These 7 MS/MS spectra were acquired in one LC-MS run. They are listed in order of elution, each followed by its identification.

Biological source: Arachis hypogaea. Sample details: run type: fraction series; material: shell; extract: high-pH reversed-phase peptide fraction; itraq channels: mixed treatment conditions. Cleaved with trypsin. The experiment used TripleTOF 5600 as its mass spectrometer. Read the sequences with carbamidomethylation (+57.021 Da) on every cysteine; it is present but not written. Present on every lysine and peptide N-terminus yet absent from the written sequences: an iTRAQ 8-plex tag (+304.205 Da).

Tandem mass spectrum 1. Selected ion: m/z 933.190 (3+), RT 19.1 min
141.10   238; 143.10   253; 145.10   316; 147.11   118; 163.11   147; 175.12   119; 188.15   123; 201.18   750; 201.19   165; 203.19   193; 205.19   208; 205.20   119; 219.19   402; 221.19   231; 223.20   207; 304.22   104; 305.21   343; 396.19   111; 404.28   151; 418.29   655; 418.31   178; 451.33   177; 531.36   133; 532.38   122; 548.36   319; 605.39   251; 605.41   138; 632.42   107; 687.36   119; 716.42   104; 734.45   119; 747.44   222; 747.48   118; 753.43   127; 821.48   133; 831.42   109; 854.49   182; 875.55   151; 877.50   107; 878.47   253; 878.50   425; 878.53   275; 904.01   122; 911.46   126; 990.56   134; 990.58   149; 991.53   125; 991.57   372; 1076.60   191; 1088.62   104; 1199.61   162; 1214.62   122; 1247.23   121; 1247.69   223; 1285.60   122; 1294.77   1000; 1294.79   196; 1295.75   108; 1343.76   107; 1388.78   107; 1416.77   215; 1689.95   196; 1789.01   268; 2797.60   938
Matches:
1) LLTDKDPNTTVIGSEGPK (secure, 99%)
PTMs: only the fixed ones
Order not shown by the fragments: K5-D6, P7-N8
Interpreted peaks:
141.10   238 <n/a>; 143.10   253 <n/a>; 145.10   316 <n/a>; 147.11   118 <n/a>; 163.11   147 <n/a>; 175.12   119 <n/a>; 188.15   123 <n/a>; 201.18   750 <n/a>; 201.19   165 <n/a>; 203.19   193 <n/a>; 205.19   208 <n/a>; 205.20   119 <n/a>; 219.19   402 <n/a>; 221.19   231 <n/a>; 223.20   207 <n/a>; 304.22   104 <n/a>; 305.21   343 <whole tag>; 396.19   111 <n/a>; 404.28   151 <n/a>; 418.29   655 <b1>; 418.31   178 <n/a>; 451.33   177 <y1>; 531.36   133 <b2>; 532.38   122 <n/a>; 548.36   319 <y2>; 605.39   251 <y3>; 605.41   138 <n/a>; 632.42   107 <b3>; 687.36   119 <n/a>; 716.42   104 <y4-H2O>; 734.45   119 <y4>; 747.44   222 <b4>; 747.48   118 <n/a>; 753.43   127 <b8 2+>; 821.48   133 <y5>; 831.42   109 <n/a>; 854.49   182 <b10 2+>; 875.55   151 <n/a>; 877.50   107 <n/a>; 878.47   253 <n/a>; 878.50   425 <y6>; 878.53   275 <n/a>; 904.01   122 <b11 2+>; 911.46   126 <n/a>; 990.56   134 <n/a>; 990.58   149 <n/a>; 991.53   125 <n/a>; 991.57   372 <y7>; 1076.60   191 <n/a>; 1088.62   104 <b15-NH3 2+>; 1199.61   162 <n/a>; 1214.62   122 <n/a>; 1247.23   121 <n/a>; 1247.69   223 <n/a>; 1285.60   122 <n/a>; 1294.77   1000 <n/a>; 1294.79   196 <b6>; 1295.75   108 <n/a>; 1343.76   107 <n/a>; 1388.78   107 <y11-H2O>; 1416.77   215 <n/a>; 1689.95   196 <b10-H2O>; 1789.01   268 <b11-H2O>; 2797.60   938 <precursor>

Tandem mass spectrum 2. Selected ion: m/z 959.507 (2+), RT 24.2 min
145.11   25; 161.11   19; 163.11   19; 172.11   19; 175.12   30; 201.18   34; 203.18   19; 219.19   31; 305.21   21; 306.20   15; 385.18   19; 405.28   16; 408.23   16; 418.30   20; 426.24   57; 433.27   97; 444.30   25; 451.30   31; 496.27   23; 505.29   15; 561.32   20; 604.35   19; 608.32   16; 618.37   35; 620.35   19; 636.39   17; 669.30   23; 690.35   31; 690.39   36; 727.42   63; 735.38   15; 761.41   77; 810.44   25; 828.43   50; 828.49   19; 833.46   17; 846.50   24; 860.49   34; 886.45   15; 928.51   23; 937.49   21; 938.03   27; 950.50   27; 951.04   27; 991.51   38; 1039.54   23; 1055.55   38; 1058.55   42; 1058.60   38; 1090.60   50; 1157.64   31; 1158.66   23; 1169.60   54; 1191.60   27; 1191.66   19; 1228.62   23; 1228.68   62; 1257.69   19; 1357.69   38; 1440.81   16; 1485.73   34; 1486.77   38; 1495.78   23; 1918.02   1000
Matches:
1) QQEAVMVTPGEVLGR (secure, 99%)
PTMs: only the fixed ones
Order not shown by the fragments: P9-E11, V12-G14
Interpreted peaks:
145.11   25 <n/a>; 161.11   19 <n/a>; 163.11   19 <n/a>; 172.11   19 <n/a>; 175.12   30 <y1>; 201.18   34 <n/a>; 203.18   19 <n/a>; 219.19   31 <n/a>; 305.21   21 <whole tag>; 306.20   15 <n/a>; 385.18   19 <n/a>; 405.28   16 <a1>; 408.23   16 <n/a>; 418.30   20 <n/a>; 426.24   57 <n/a>; 433.27   97 <b1>; 444.30   25 <y4>; 451.30   31 <n/a>; 496.27   23 <n/a>; 505.29   15 <n/a>; 561.32   20 <b2>; 604.35   19 <n/a>; 608.32   16 <n/a>; 618.37   35 <n/a>; 620.35   19 <n/a>; 636.39   17 <n/a>; 669.30   23 <n/a>; 690.35   31 <n/a>; 690.39   36 <b3>; 727.42   63 <y7>; 735.38   15 <n/a>; 761.41   77 <b4>; 810.44   25 <y8-H2O>; 828.43   50 <y8>; 828.49   19 <n/a>; 833.46   17 <n/a>; 846.50   24 <n/a>; 860.49   34 <b5>; 886.45   15 <n/a>; 928.51   23 <n/a>; 937.49   21 <n/a>; 938.03   27 <n/a>; 950.50   27 <precursor-H2O 2+>; 951.04   27 <precursor-NH3 2+>; 991.51   38 <b6>; 1039.54   23 <n/a>; 1055.55   38 <n/a>; 1058.55   42 <y10>; 1058.60   38 <n/a>; 1090.60   50 <b7>; 1157.64   31 <y11>; 1158.66   23 <n/a>; 1169.60   54 <n/a>; 1191.60   27 <n/a>; 1191.66   19 <b8>; 1228.62   23 <n/a>; 1228.68   62 <y12>; 1257.69   19 <n/a>; 1357.69   38 <y13>; 1440.81   16 <n/a>; 1485.73   34 <y14>; 1486.77   38 <n/a>; 1495.78   23 <n/a>; 1918.02   1000 <precursor>

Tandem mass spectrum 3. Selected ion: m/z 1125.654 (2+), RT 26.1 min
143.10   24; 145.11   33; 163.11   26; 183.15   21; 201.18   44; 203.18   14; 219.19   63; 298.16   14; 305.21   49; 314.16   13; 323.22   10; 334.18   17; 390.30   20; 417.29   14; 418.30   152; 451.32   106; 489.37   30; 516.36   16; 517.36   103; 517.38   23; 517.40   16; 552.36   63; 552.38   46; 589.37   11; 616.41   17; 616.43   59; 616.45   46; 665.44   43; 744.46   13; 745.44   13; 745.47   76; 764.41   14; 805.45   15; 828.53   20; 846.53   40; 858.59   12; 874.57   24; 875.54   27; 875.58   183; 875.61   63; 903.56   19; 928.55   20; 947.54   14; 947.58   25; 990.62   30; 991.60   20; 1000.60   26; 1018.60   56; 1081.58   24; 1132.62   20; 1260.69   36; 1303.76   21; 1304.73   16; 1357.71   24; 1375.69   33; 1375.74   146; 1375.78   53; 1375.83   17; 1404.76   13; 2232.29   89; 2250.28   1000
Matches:
1) LVVETTANQDPLITK (secure, 99%)
PTMs: only the fixed ones
Order not shown by the fragments: P11-L12
Interpreted peaks:
143.10   24 <n/a>; 145.11   33 <n/a>; 163.11   26 <n/a>; 183.15   21 <n/a>; 201.18   44 <n/a>; 203.18   14 <n/a>; 219.19   63 <n/a>; 298.16   14 <n/a>; 305.21   49 <whole tag>; 314.16   13 <n/a>; 323.22   10 <n/a>; 334.18   17 <n/a>; 390.30   20 <a1>; 417.29   14 <n/a>; 418.30   152 <b1>; 451.32   106 <y1>; 489.37   30 <a2>; 516.36   16 <n/a>; 517.36   103 <b2>; 517.38   23 <n/a>; 517.40   16 <n/a>; 552.36   63 <y2>; 552.38   46 <n/a>; 589.37   11 <n/a>; 616.41   17 <n/a>; 616.43   59 <b3>; 616.45   46 <n/a>; 665.44   43 <y3>; 744.46   13 <n/a>; 745.44   13 <n/a>; 745.47   76 <b4>; 764.41   14 <n/a>; 805.45   15 <n/a>; 828.53   20 <b5-H2O>; 846.53   40 <b5>; 858.59   12 <y5-NH3>; 874.57   24 <n/a>; 875.54   27 <n/a>; 875.58   183 <y5>; 875.61   63 <n/a>; 903.56   19 <n/a>; 928.55   20 <n/a>; 947.54   14 <n/a>; 947.58   25 <b6>; 990.62   30 <y6>; 991.60   20 <n/a>; 1000.60   26 <b7-H2O>; 1018.60   56 <b7>; 1081.58   24 <n/a>; 1132.62   20 <b8>; 1260.69   36 <b9>; 1303.76   21 <y9>; 1304.73   16 <n/a>; 1357.71   24 <b10-H2O>; 1375.69   33 <n/a>; 1375.74   146 <b10>; 1375.78   53 <n/a>; 1375.83   17 <n/a>; 1404.76   13 <y10>; 2232.29   89 <n/a>; 2250.28   1000 <precursor>

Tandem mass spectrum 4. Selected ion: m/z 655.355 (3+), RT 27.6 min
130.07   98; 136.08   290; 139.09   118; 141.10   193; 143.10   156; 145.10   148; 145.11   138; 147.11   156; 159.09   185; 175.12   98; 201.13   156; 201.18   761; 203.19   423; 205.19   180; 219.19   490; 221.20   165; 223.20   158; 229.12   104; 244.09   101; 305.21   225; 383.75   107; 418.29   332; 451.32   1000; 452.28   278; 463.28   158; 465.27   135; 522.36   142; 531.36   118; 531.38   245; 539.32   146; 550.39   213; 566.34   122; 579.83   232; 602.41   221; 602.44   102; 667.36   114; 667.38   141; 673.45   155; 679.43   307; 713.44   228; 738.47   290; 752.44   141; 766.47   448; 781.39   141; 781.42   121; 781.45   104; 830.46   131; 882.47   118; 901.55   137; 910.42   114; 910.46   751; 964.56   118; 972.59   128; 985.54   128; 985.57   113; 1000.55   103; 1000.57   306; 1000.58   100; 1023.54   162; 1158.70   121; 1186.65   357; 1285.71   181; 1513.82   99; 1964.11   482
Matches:
1) FSQNEIVEYVK (secure, 99%)
PTMs: only the fixed ones
Order not shown by the fragments: V7-E8
Interpreted peaks:
130.07   98 <n/a>; 136.08   290 <imm Y>; 139.09   118 <n/a>; 141.10   193 <n/a>; 143.10   156 <n/a>; 145.10   148 <n/a>; 145.11   138 <n/a>; 147.11   156 <n/a>; 159.09   185 <n/a>; 175.12   98 <n/a>; 201.13   156 <n/a>; 201.18   761 <n/a>; 203.19   423 <n/a>; 205.19   180 <n/a>; 219.19   490 <n/a>; 221.20   165 <n/a>; 223.20   158 <n/a>; 229.12   104 <n/a>; 244.09   101 <n/a>; 305.21   225 <whole tag>; 383.75   107 <n/a>; 418.29   332 <n/a>; 451.32   1000 <y1>; 452.28   278 <b1>; 463.28   158 <n/a>; 465.27   135 <n/a>; 522.36   142 <n/a>; 531.36   118 <n/a>; 531.38   245 <n/a>; 539.32   146 <b2>; 550.39   213 <y2>; 566.34   122 <n/a>; 579.83   232 <n/a>; 602.41   221 <n/a>; 602.44   102 <n/a>; 667.36   114 <n/a>; 667.38   141 <b3>; 673.45   155 <n/a>; 679.43   307 <n/a>; 713.44   228 <y3>; 738.47   290 <n/a>; 752.44   141 <n/a>; 766.47   448 <n/a>; 781.39   141 <n/a>; 781.42   121 <b4>; 781.45   104 <n/a>; 830.46   131 <n/a>; 882.47   118 <a5>; 901.55   137 <n/a>; 910.42   114 <n/a>; 910.46   751 <b5>; 964.56   118 <n/a>; 972.59   128 <n/a>; 985.54   128 <n/a>; 985.57   113 <n/a>; 1000.55   103 <n/a>; 1000.57   306 <n/a>; 1000.58   100 <n/a>; 1023.54   162 <b6>; 1158.70   121 <n/a>; 1186.65   357 <n/a>; 1285.71   181 <n/a>; 1513.82   99 <b10>; 1964.11   482 <precursor>

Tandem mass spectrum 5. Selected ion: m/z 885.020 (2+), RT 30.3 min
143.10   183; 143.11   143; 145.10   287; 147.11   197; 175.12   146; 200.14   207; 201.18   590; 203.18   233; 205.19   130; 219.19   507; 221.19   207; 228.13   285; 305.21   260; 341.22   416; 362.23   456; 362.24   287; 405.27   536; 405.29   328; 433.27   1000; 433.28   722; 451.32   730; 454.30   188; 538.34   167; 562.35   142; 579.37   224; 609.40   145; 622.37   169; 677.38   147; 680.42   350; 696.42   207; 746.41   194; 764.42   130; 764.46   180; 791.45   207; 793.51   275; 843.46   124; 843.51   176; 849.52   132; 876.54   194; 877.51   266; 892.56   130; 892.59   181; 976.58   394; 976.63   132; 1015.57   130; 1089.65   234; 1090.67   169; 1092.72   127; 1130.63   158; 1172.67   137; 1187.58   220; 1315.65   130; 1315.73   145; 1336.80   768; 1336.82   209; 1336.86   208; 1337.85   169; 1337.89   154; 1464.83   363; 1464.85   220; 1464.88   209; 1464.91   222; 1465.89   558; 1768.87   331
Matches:
1) GAPFSLVLTQK (secure, 99%)
PTMs: only the fixed ones
Order not shown by the fragments: P3-F4
Interpreted peaks:
143.10   183 <n/a>; 143.11   143 <n/a>; 145.10   287 <n/a>; 147.11   197 <n/a>; 175.12   146 <n/a>; 200.14   207 <n/a>; 201.18   590 <n/a>; 203.18   233 <n/a>; 205.19   130 <n/a>; 219.19   507 <n/a>; 221.19   207 <n/a>; 228.13   285 <n/a>; 305.21   260 <whole tag>; 341.22   416 <n/a>; 362.23   456 <b1>; 362.24   287 <n/a>; 405.27   536 <a2>; 405.29   328 <n/a>; 433.27   1000 <b2>; 433.28   722 <n/a>; 451.32   730 <y1>; 454.30   188 <n/a>; 538.34   167 <y7-NH3 2+>; 562.35   142 <y2-NH3>; 579.37   224 <y2>; 609.40   145 <n/a>; 622.37   169 <n/a>; 677.38   147 <b4>; 680.42   350 <y3>; 696.42   207 <n/a>; 746.41   194 <b5-H2O>; 764.42   130 <b5>; 764.46   180 <n/a>; 791.45   207 <n/a>; 793.51   275 <y4>; 843.46   124 <n/a>; 843.51   176 <n/a>; 849.52   132 <a6>; 876.54   194 <precursor-NH3 2+>; 877.51   266 <b6>; 892.56   130 <n/a>; 892.59   181 <y5>; 976.58   394 <b7>; 976.63   132 <n/a>; 1015.57   130 <n/a>; 1089.65   234 <b8>; 1090.67   169 <b8 isotope>; 1092.72   127 <y7>; 1130.63   158 <n/a>; 1172.67   137 <b9-H2O>; 1187.58   220 <n/a>; 1315.65   130 <n/a>; 1315.73   145 <n/a>; 1336.80   768 <n/a>; 1336.82   209 <y9>; 1336.86   208 <n/a>; 1337.85   169 <y9 isotope>; 1337.89   154 <n/a>; 1464.83   363 <n/a>; 1464.85   220 <n/a>; 1464.88   209 <n/a>; 1464.91   222 <n/a>; 1465.89   558 <n/a>; 1768.87   331 <n/a>

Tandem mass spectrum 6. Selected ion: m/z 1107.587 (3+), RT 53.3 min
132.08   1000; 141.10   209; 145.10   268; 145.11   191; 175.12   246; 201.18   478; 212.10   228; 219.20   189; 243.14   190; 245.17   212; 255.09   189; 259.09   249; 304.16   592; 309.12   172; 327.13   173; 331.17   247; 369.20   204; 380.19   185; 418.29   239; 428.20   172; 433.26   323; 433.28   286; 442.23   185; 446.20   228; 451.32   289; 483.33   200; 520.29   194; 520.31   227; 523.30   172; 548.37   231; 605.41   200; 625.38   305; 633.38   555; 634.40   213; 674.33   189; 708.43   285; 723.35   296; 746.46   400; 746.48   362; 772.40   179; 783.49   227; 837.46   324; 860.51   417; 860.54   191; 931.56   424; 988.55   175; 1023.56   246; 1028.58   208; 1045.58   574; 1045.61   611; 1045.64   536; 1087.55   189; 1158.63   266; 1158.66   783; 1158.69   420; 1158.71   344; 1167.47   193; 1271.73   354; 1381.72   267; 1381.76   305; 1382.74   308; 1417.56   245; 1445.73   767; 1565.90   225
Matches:
1) QSLINAGGIIEQSFLPGGFSVEM[Oxidation]SSK (secure, 99%)
PTMs: oxidation on M23
Order not shown by the fragments: E11-L15, P16-F19, S20-E22
Interpreted peaks:
132.08   1000 <n/a>; 141.10   209 <n/a>; 145.10   268 <n/a>; 145.11   191 <n/a>; 175.12   246 <n/a>; 201.18   478 <n/a>; 212.10   228 <int. PGG>; 219.20   189 <n/a>; 243.14   190 <n/a>; 245.17   212 <n/a>; 255.09   189 <n/a>; 259.09   249 <n/a>; 304.16   592 <n/a>; 309.12   172 <n/a>; 327.13   173 <n/a>; 331.17   247 <n/a>; 369.20   204 <n/a>; 380.19   185 <n/a>; 418.29   239 <n/a>; 428.20   172 <n/a>; 433.26   323 <n/a>; 433.28   286 <b1>; 442.23   185 <y5-H2O 2+>; 446.20   228 <int. PGGFS>; 451.32   289 <y1>; 483.33   200 <n/a>; 520.29   194 <n/a>; 520.31   227 <b2>; 523.30   172 <n/a>; 548.37   231 <n/a>; 605.41   200 <a3>; 625.38   305 <y3>; 633.38   555 <b3>; 634.40   213 <n/a>; 674.33   189 <n/a>; 708.43   285 <n/a>; 723.35   296 <y11 2+>; 746.46   400 <n/a>; 746.48   362 <b4>; 772.40   179 <y4>; 783.49   227 <n/a>; 837.46   324 <y5-CH4SO>; 860.51   417 <b5>; 860.54   191 <n/a>; 931.56   424 <b6>; 988.55   175 <b7>; 1023.56   246 <y7-CH4SO>; 1028.58   208 <b8-NH3>; 1045.58   574 <b8>; 1045.61   611 <n/a>; 1045.64   536 <n/a>; 1087.55   189 <y7>; 1158.63   266 <y19-NH3 2+>; 1158.66   783 <n/a>; 1158.69   420 <b9>; 1158.71   344 <n/a>; 1167.47   193 <n/a>; 1271.73   354 <b10>; 1381.72   267 <y11-CH4SO>; 1381.76   305 <n/a>; 1382.74   308 <b11-H2O>; 1417.56   245 <n/a>; 1445.73   767 <y11>; 1565.90   225 <n/a>

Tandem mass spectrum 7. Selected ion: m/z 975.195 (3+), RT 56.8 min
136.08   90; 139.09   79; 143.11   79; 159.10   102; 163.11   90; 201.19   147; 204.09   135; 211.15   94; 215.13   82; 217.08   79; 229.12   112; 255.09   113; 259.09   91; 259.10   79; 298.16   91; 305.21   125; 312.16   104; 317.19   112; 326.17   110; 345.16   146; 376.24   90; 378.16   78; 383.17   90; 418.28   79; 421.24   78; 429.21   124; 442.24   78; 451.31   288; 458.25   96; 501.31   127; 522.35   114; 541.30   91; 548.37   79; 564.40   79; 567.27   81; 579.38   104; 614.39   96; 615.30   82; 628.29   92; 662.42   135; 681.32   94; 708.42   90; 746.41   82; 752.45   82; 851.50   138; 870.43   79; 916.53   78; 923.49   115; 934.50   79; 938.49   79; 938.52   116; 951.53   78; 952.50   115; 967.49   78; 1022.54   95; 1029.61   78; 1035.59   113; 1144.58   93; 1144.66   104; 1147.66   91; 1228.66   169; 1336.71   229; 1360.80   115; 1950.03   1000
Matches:
1) GNLYVTFEVLFPTSLTEEQK (probable, 90%)
PTMs: only the fixed ones
Order not shown by the fragments: G1-Y4, T6-E8, V9-F11, P12-L15, T16-E17
Interpreted peaks:
136.08   90 <imm Y>; 139.09   79 <n/a>; 143.11   79 <n/a>; 159.10   102 <n/a>; 163.11   90 <n/a>; 201.19   147 <n/a>; 204.09   135 <n/a>; 211.15   94 <n/a>; 215.13   82 <n/a>; 217.08   79 <n/a>; 229.12   112 <n/a>; 255.09   113 <n/a>; 259.09   91 <n/a>; 259.10   79 <n/a>; 298.16   91 <n/a>; 305.21   125 <whole tag>; 312.16   104 <n/a>; 317.19   112 <n/a>; 326.17   110 <n/a>; 345.16   146 <n/a>; 376.24   90 <n/a>; 378.16   78 <n/a>; 383.17   90 <n/a>; 418.28   79 <n/a>; 421.24   78 <n/a>; 429.21   124 <n/a>; 442.24   78 <n/a>; 451.31   288 <y1>; 458.25   96 <n/a>; 501.31   127 <n/a>; 522.35   114 <n/a>; 541.30   91 <n/a>; 548.37   79 <n/a>; 564.40   79 <n/a>; 567.27   81 <n/a>; 579.38   104 <y2>; 614.39   96 <n/a>; 615.30   82 <n/a>; 628.29   92 <n/a>; 662.42   135 <n/a>; 681.32   94 <n/a>; 708.42   90 <y3>; 746.41   82 <n/a>; 752.45   82 <b4>; 851.50   138 <b5>; 870.43   79 <n/a>; 916.53   78 <n/a>; 923.49   115 <n/a>; 934.50   79 <b6-H2O>; 938.49   79 <n/a>; 938.52   116 <y5>; 951.53   78 <n/a>; 952.50   115 <n/a>; 967.49   78 <n/a>; 1022.54   95 <n/a>; 1029.61   78 <n/a>; 1035.59   113 <n/a>; 1144.58   93 <n/a>; 1144.66   104 <n/a>; 1147.66   91 <n/a>; 1228.66   169 <b8>; 1336.71   229 <y9>; 1360.80   115 <n/a>; 1950.03   1000 <n/a>